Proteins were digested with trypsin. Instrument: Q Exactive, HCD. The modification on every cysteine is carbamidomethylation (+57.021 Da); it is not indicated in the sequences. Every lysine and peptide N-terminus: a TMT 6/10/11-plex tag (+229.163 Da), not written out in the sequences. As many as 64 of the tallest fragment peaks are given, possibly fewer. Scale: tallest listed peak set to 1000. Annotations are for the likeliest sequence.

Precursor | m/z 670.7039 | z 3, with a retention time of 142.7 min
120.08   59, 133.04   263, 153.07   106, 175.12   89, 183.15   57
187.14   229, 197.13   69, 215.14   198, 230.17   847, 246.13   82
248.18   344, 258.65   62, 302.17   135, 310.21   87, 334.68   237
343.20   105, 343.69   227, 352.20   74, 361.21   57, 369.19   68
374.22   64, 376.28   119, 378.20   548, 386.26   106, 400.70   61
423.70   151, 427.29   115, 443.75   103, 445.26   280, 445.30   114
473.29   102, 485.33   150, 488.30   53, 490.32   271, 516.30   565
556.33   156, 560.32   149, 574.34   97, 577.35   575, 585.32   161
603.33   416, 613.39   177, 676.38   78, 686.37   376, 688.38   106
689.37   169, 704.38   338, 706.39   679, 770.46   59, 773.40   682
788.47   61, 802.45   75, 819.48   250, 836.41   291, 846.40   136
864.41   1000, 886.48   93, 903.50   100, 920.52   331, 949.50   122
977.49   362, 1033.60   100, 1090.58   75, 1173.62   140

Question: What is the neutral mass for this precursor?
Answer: Computed: 2009.090 Da. Method: (m/z − 1.00728) × 3.

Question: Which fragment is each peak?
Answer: 490.32 y2 +KN, 577.35 y3 +S, 706.39 y4 +E, 819.48 y5 +I, 920.52 y6 +T, 1033.60 y7 +L, 374.22 b2 +GS, 445.26 b3 +A, 516.30 b4 +A, 603.33 b5 +S, 704.38 b6 +T, 864.41 b7 +C, 977.49 b8 +I, 1090.58 b9 +L, 473.29 y2-NH3, 560.32 y3-NH3, 688.38 y4-H2O, 689.37 y4-NH3, 802.45 y5-NH3, 903.50 y6-NH3, 585.32 b5-H2O, 686.37 b6-H2O, 846.40 b7-H2O, 1173.62 b10-H2O, 488.30 a4, 676.38 a6, 836.41 a7, 949.50 a8, 187.14 internal LT-CO, 197.13 internal LT-H2O, 215.14 internal LT, 427.29 internal SK-H2O, 445.30 internal SK, 556.33 internal ESK-H2O, 574.34 internal ESK, 133.04 imm. C(cam), 230.17 intact tag

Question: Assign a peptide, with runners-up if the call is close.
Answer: GSAASTCILTIESKN
Confidence: very high
Could also be: n/a

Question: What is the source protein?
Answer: Nexilin (NEXN, Q0ZGT2), residues 661 to 675.